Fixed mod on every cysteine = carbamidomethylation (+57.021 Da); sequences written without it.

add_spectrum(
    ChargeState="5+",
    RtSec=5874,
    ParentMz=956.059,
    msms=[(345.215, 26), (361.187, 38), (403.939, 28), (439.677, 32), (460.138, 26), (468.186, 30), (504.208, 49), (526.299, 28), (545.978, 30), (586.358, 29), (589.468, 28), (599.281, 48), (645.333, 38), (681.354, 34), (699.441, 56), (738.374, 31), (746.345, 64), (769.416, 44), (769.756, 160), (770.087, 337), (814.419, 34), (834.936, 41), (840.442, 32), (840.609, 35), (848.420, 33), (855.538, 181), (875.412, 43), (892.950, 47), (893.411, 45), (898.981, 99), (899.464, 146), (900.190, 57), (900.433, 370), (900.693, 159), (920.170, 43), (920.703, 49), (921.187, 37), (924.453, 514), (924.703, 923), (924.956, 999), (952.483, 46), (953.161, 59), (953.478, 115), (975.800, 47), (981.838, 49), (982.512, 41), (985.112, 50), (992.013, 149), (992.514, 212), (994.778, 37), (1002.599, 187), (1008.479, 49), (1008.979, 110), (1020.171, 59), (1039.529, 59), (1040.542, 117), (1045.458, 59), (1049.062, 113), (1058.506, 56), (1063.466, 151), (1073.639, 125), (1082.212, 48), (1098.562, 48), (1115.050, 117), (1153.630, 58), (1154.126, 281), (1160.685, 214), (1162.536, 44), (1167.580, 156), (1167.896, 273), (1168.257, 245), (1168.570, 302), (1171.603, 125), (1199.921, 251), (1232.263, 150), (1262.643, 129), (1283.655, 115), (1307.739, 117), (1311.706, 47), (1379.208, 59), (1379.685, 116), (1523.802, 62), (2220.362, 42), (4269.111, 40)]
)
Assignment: ETFGSLEETSPPPCWNSVTDSLLLVHERYEQ[+0.9840]ICEFYSRAK
Assignment confidence: 55%
Other possibilities: anything else (prob. 45%)
Observed mass: 4775.259 Da
Peaks accounted for: 1008.979 = y15^2+; 1058.506 = y16^2+; 1115.050 = y17^2+; 1171.603 = y18^2+; 1379.685 = y22^2+; 953.161 = y23^3+; 1020.171 = y25^3+; 1082.212 = y26^3+; 1167.896 = y28^3+; 893.411 = b8; 1262.643 = y20-H2O^2+; 504.208 = b5-H2O; 746.345 = b7-H2O; 1063.466 = b10-H2O

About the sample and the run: Sample species: Homo sapiens. Sample conditions: strain: U2OS; treatment: untreated; time: 0 h; extract: His10-SUMO-2 conjugate purification (denaturing). Protease for the digest: trypsin. Fragmentation type: HCD.